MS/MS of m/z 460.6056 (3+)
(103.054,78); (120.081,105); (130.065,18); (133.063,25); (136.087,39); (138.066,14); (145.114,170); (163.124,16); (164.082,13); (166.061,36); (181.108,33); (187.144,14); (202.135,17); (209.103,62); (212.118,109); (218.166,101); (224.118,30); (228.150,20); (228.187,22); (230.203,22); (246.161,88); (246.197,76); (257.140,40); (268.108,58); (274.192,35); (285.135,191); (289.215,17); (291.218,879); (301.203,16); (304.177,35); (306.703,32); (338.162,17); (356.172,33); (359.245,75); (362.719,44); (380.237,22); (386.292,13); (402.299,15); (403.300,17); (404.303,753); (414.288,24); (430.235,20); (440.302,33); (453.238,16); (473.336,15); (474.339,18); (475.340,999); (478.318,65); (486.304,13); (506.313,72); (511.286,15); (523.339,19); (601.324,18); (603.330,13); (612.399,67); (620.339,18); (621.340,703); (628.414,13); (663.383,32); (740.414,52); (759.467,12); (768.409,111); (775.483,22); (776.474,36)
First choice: (+144.10)-TIFDFHAIK(+144.10) - near certain, 99%
Formula: C61[13C]6H102N14[15N]2O15
Calculated monoisotopic mass: 1378.7853 Da
Precursor error: +7.0 ppm
Bonds covered: 8 of 8
Source protein: Phosphoglucomutase-like protein 5 (PGM5, Q15124)
Position in protein: 206-214
Species: Homo sapiens
Observed mass: 1378.795 Da
Order not shown by the fragments: none
Explained peaks: immonium F = 120.08 | internal HA-CO = 181.11 | internal HA = 209.10 | a1 = 218.17 | b1 = 246.16 | internal FH-CO = 257.14 | y1-NH3 = 274.19 | internal FH = 285.14 | y1 = 291.22 | y4(2+) = 306.70 | internal FHA = 356.17 | b2 = 359.25 | y5(2+) = 380.24 | y2-H2O = 386.29 | y2 = 404.30 | b6(2+) = 453.24 | y3 = 475.34 | a3 = 478.32 | b3 = 506.31 | y7(2+) = 511.29 | b4-H2O = 603.33 | y4 = 612.40 | b4 = 621.34 | a5 = 740.41 | y5 = 759.47 | b5 = 768.41

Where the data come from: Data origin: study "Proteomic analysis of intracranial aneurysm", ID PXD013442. The material is from Homo sapiens. Recorded for this sample: material: brain vessel tissue; groups in itraq mix: control and three intracranial aneurysm subgroups (pooled). Protein digestion was performed with trypsin. Instrument and fragmentation method: LTQ Orbitrap, HCD.